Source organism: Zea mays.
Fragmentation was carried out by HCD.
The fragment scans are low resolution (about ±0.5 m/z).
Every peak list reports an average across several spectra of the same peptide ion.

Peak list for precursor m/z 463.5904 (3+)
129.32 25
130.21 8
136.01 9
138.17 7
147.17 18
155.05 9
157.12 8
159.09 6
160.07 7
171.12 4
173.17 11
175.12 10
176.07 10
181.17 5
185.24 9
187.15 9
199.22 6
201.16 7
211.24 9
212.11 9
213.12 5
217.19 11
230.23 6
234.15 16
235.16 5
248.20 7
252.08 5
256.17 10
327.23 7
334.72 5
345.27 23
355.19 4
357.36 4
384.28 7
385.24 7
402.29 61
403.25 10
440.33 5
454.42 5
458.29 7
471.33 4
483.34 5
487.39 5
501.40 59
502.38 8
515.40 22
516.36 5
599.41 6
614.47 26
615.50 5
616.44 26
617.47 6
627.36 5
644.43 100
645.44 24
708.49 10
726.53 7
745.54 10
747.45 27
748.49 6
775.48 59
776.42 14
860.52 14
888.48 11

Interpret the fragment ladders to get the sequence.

The precursor at m/z 463.5904 with charge 3+ has a neutral mass of 1387.749 Da.

Series: y; read from: C-terminus; start: water plus a proton (19.018):
y1 147.17: +128.15 = K/Q
y2 248.20: +101.03 = T
y3 345.27: +97.07 = P
y4 402.29: +57.02 = G
y5 501.40: +99.11 = V
y6 614.47: +113.07 = L/I
y7 745.54: +131.07 = M
From the last y ion to the intact peptide (MH+): 643.22 = a gap, left open

b ladder, starting at 1.007 for a proton, read from the N-terminus:
b2 256.17: +255.16 = maybe R + V; order not shown
b3 357.36: +101.19 = T
b4 458.29: +100.93 = T
b5 515.40: +57.11 = G
b6 644.43: +129.03 = E
b7 775.48: +131.05 = M
b8 888.48: +113.00 = L/I

Combined: (255.16 Da)TTGEMLVGPT(K/Q). These steps give only the mass of each gap. Any L could be I.

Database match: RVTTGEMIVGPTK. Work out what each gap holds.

RV weighs 255.170, for the gap of 255.16.
Total: 1387.749 Da calculated, 1387.749 Da from the precursor.

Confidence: almost certain, 99%
Marked peaks: y1 (147.17); y2 (248.20); y3 (345.27); y3²⁺ (173.17); y4 (402.29); y5 (501.40); y6 (614.47); y7 (745.54); b2 (256.17); b3 (357.36); b4 (458.29); b5 (515.40); b6 (644.43); b7 (775.48); b8 (888.48); y3-H2O (327.23); y4-H2O (384.28); y5-H2O (483.34); b4-H2O (440.33); b6-NH3 (627.36); a5 (487.39); y4 13C (403.25); y5 13C (502.38); b5 13C (516.36); y6 13C (615.50); b6 13C (645.44); b7 13C (776.42)